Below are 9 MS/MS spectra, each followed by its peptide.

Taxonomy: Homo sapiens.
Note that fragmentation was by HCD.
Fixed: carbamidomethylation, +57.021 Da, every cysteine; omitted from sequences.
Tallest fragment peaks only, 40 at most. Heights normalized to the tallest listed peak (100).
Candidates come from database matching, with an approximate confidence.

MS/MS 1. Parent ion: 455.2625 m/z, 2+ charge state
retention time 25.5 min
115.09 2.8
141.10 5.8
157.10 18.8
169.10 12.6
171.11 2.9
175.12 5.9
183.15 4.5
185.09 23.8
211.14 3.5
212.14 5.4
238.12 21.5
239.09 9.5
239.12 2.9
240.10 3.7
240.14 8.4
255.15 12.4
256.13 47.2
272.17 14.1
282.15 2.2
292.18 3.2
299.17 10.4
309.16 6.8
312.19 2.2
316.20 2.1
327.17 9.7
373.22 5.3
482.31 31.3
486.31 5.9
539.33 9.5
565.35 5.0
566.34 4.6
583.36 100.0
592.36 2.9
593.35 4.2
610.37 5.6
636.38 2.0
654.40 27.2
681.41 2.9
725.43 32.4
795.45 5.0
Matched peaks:
- internal PA-CO, 141.10
- a2, 157.10
- internal PA, 169.10
- y1, 175.12
- internal PL-CO, 183.15
- b2, 185.09
- internal PL, 211.14
- b3-H2O, 238.12
- internal PAA, 240.14
- y2-NH3, 255.15
- b3, 256.13
- y2, 272.17
- y5++, 292.18
- a4, 299.17
- b4-H2O, 309.16
- internal PLT, 312.19
- b4, 327.17
- y3, 373.22
- y4, 486.31
- y5-H2O, 565.35
- y5-NH3, 566.34
- y5, 583.36
- y6-H2O, 636.38
- y6, 654.40
- y7, 725.43
Best match: SPAAPLTPR
ID confidence: 99%
Chemical formula: C40H68N12O12 | Calculated monoisotopic mass: 908.5080 Da | Intensity explained: 81% | Order taken from the database: S1-P2

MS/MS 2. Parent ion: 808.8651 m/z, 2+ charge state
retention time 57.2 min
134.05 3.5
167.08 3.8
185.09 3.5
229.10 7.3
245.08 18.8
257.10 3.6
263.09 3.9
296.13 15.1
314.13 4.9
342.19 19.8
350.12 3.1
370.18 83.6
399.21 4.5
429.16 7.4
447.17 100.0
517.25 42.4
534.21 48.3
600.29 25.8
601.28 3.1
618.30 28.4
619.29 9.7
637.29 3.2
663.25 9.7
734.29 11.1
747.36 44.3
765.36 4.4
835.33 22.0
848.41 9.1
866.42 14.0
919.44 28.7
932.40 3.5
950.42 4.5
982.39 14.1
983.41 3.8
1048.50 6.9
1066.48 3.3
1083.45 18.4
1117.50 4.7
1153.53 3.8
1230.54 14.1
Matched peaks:
- y1, 134.05
- internal SP-H2O, 167.08
- internal SP, 185.09
- y2-H2O, 245.08
- y2, 263.09
- internal ESP-H2O, 296.13
- internal ESP, 314.13
- y3, 350.12
- y4-H2O, 429.16
- y4, 447.17
- y5, 534.21
- y6, 663.25
- y7, 734.29
- y8, 835.33
- y10, 1083.45
- y11, 1230.54
Best match: CLLFTFTAESPSED
ID confidence: 99%
Chemical formula: C71H105N15O26S | Calculated monoisotopic mass: 1615.7076 Da | Intensity explained: 43% | Order taken from the database: C1-L3, T5-F6

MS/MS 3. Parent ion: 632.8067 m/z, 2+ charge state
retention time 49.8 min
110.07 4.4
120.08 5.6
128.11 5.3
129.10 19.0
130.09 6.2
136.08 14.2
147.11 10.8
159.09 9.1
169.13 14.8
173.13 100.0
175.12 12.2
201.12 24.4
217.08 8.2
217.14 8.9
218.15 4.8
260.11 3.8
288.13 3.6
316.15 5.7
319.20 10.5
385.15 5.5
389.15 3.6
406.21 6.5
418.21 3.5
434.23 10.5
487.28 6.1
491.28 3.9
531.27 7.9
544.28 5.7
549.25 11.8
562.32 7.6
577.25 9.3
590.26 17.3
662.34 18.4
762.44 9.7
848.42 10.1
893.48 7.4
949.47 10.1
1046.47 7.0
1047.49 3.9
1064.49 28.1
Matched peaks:
- y1-H2O, 129.10
- y1-NH3, 130.09
- y1, 147.11
- immonium W, 159.09
- a2, 173.13
- b2, 201.12
- internal DT, 217.08
- y2, 218.15
- internal TW, 288.13
- b3, 316.15
- y3, 319.20
- y4, 434.23
- y5, 549.25
- y6, 662.34
- y7, 848.42
- y8, 949.47
- y9-H2O, 1046.47
- y9, 1064.49
Best match: TVDTWLDDTAK
ID confidence: 99%
Chemical formula: C55H85N13O21 | Calculated monoisotopic mass: 1263.5983 Da | Intensity explained: 64% | Order taken from the database: T1-V2

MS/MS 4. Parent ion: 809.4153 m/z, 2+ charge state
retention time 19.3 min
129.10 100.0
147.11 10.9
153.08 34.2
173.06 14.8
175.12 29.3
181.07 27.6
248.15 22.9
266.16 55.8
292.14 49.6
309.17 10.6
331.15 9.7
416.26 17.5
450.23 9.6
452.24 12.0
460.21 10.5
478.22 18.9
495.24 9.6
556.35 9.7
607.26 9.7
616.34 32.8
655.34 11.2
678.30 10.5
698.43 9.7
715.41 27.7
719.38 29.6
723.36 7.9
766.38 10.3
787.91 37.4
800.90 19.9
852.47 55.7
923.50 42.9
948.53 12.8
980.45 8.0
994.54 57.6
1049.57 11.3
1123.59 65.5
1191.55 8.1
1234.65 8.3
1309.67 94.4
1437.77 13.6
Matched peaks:
- a1, 153.08
- y1, 175.12
- b1, 181.07
- b2-NH3, 292.14
- b2, 309.17
- y3, 416.26
- b3-NH3, 478.22
- b3, 495.24
- b4-NH3, 607.26
- y5, 616.34
- y11++, 655.34
- b5-NH3, 678.30
- y6, 715.41
- y12++, 719.38
- p-NH3++, 800.90
- y7, 852.47
- y8, 923.50
- y9, 994.54
- y10, 1123.59
- y11, 1309.67
- y12, 1437.77
Best match: [+43.0058]-HKWEAAHVAEQLR
ID confidence: 99%
Chemical formula: C71H108N24O20 | Calculated monoisotopic mass: 1616.8172 Da | Intensity explained: 64% | Order taken from the database: A9-E10, Q11-L12

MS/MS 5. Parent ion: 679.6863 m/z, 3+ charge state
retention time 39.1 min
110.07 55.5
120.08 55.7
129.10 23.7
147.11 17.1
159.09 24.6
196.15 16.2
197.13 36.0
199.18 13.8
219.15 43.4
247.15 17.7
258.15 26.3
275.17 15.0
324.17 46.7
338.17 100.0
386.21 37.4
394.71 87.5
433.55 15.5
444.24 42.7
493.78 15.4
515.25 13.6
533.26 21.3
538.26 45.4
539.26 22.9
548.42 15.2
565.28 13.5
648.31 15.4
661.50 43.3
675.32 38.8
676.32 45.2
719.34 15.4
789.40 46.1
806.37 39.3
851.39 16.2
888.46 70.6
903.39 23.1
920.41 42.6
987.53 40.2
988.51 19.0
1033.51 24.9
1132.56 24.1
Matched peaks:
- immonium H, 110.07
- y1-H2O, 129.10
- y1, 147.11
- immonium W, 159.09
- y2-NH3, 258.15
- y2, 275.17
- b6-H2O++, 338.17
- y3-H2O, 386.21
- b7-H2O++, 394.71
- b8-H2O++, 444.24
- b9-H2O++, 493.78
- y4-H2O, 515.25
- y4, 533.26
- b5-H2O, 538.26
- b6-H2O, 675.32
- y5, 719.34
- b7-NH3, 789.40
- y6, 806.37
- b8-NH3, 888.46
- y7-NH3, 903.39
- y7, 920.41
- b9-NH3, 987.53
Best match: QLENAHLVVINSWEEQK
ID confidence: 99%
Chemical formula: C90H141N25O29 | Calculated monoisotopic mass: 2036.0327 Da | Intensity explained: 63% | Order taken from the database: Q1-I10

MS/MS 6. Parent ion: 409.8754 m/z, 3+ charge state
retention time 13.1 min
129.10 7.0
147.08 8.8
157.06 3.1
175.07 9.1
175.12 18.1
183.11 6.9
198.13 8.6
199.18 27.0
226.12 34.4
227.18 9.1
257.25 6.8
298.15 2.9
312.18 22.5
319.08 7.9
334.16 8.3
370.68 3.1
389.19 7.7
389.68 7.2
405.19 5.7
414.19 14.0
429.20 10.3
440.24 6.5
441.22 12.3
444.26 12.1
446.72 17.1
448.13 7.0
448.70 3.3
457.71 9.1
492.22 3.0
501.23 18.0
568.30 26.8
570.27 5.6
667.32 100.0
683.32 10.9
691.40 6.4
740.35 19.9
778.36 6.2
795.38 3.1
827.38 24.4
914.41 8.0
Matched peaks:
- internal SS-CO, 147.08
- internal SS-H2O, 157.06
- internal SS, 175.07
- y1, 175.12
- a2, 199.18
- b2, 227.18
- y2, 312.18
- y7++, 370.68
- y8-H2O++, 405.19
- y8++, 414.19
- y3, 440.24
- y9-H2O++, 448.70
- y9++, 457.71
- y10-H2O++, 492.22
- y10++, 501.23
- y5, 568.30
- y6, 683.32
- y7, 740.35
- y8, 827.38
- y9, 914.41
Best match: ILSSSGDGAQHR
ID confidence: 99%
Chemical formula: C49H82N18O19 | Calculated monoisotopic mass: 1226.6004 Da | Intensity explained: 47% | Order taken from the database: G8-A9

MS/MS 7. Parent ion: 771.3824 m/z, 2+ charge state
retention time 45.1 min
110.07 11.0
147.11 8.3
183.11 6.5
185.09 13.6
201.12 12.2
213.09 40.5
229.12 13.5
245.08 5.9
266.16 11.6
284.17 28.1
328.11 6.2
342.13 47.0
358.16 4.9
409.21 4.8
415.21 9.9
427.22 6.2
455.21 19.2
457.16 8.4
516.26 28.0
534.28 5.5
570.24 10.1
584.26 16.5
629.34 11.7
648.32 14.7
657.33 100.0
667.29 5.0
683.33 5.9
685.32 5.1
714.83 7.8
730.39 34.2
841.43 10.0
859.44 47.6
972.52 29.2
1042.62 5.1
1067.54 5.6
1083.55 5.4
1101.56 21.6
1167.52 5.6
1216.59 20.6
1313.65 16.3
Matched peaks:
- immonium H, 110.07
- y1, 147.11
- internal DP-CO, 185.09
- a2, 201.12
- internal DP, 213.09
- b2, 229.12
- internal DE, 245.08
- y2-H2O, 266.16
- y2, 284.17
- internal DPD, 328.11
- internal PDE, 342.13
- internal DEL, 358.16
- y3, 415.21
- internal PDEL, 455.21
- internal DPDE, 457.16
- y4, 516.26
- b5, 570.24
- internal PDELE, 584.26
- y5, 629.34
- y11-H2O++, 648.32
- y11++, 657.33
- b6, 683.33
- y12++, 714.83
- y6, 730.39
- y7-H2O, 841.43
- y7, 859.44
- y8, 972.52
- y9-H2O, 1083.55
- y9, 1101.56
- y10, 1216.59
- y11, 1313.65
Best match: LDPDELETITMHK
ID confidence: 99%
Chemical formula: C66H108N16O24S | Calculated monoisotopic mass: 1540.7443 Da | Intensity explained: 93% | Order taken from the database: none

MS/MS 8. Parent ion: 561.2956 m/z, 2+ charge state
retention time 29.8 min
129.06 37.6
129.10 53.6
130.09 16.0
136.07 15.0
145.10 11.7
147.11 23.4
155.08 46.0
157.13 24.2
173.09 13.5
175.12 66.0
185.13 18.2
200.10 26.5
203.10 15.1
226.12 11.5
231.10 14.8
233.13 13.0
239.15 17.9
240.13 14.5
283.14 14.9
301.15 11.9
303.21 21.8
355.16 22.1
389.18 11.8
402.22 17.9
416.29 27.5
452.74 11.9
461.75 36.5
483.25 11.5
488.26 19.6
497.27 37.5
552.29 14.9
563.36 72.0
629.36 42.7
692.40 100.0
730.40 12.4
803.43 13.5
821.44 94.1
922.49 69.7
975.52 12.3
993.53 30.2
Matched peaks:
- b2, 129.06
- internal AT-CO, 145.10
- internal AT-H2O, 155.08
- internal AT, 173.09
- y1, 175.12
- b3, 200.10
- internal TE-CO, 203.10
- internal TE, 231.10
- b4-H2O, 283.14
- b4, 301.15
- y2, 303.21
- y6-H2O++, 402.22
- y3, 416.29
- y7-H2O++, 452.74
- y7++, 461.75
- y8-H2O++, 488.26
- y8++, 497.27
- p-H2O++, 552.29
- y4, 563.36
- y5, 692.40
- y6-H2O, 803.43
- y6, 821.44
- y7, 922.49
- y8-H2O, 975.52
- y8, 993.53
Best match: GAATEEFIKR
ID confidence: 99%
Chemical formula: C49H80N14O16 | Calculated monoisotopic mass: 1120.5877 Da | Intensity explained: 73% | Order taken from the database: G1-A2

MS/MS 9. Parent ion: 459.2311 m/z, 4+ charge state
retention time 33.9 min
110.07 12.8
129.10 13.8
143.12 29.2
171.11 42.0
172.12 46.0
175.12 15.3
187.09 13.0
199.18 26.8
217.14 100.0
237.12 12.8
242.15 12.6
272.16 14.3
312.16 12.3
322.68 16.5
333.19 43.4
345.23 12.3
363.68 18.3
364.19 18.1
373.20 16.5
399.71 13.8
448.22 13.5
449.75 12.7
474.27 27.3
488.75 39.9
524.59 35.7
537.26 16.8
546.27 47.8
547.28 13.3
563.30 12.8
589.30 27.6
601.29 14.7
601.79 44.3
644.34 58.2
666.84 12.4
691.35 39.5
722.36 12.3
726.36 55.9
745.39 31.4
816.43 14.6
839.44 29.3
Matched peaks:
- immonium H, 110.07
- internal GL-CO, 143.12
- internal GL, 171.11
- y1, 175.12
- a2, 217.14
- internal IQ, 242.15
- y3, 345.23
- y6++, 363.68
- y4, 474.27
- y8++, 488.75
- y9-H2O++, 537.26
- y9++, 546.27
- y5, 589.30
- y10-H2O++, 601.29
- y10-NH3++, 601.79
- y11++, 666.84
- y12-H2O++, 722.36
- y6, 726.36
- y7, 839.44
Best match: MIQELQN[+0.9840]HIHDEGLR
ID confidence: 90%
Could also be: MIQELQ[+0.9840]NHIHDEGLR (prob. 5%)
Positional isomers that this scan does not fully resolve.
Chemical formula: C77H124N24O26S | Calculated monoisotopic mass: 1832.8839 Da | Intensity explained: 54% | Order taken from the database: M1-E4, L5-Q6, G13-L14